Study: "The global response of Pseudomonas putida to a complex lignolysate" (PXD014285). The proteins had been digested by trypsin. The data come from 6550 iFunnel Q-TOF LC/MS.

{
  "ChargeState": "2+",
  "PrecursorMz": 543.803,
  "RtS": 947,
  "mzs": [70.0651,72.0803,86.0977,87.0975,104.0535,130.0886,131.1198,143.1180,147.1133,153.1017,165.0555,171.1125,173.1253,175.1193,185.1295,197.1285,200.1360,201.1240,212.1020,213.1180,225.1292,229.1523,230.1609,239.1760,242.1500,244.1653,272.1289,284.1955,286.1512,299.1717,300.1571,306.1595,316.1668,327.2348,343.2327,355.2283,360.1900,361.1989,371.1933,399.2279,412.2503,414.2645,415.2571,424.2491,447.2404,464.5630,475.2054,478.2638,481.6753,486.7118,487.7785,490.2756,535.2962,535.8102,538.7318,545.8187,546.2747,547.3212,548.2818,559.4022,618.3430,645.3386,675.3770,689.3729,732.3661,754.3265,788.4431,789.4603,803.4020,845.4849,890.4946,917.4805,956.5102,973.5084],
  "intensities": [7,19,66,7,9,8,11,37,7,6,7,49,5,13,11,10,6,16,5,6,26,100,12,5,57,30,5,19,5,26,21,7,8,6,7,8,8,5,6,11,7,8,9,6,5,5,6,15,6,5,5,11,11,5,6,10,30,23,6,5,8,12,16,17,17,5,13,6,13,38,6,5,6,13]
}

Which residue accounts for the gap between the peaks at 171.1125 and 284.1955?
The two peaks differ by 113.0830; this matches leucine or isoleucine (L/I), residue mass 113.0841.

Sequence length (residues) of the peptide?
A total of 10 residues.

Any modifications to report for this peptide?
No, none.

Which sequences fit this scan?
IGLASPEMIR
Match probability: 90%

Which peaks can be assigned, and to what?
175.1193 → y1
548.2818 → y4
645.3386 → y5
732.3661 → y6
803.4020 → y7
973.5084 → y9
171.1125 → b2
284.1955 → b3
355.2283 → b4
153.1017 → b2-H2O
424.2491 → b5-H2O
143.1180 → a2
327.2348 → a4
242.1500 → internal GLA
70.0651 → immonium P
86.0977 → immonium L/I
104.0535 → immonium M

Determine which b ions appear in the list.
b2, b3 and b4.

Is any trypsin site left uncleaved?
The peptide contains none.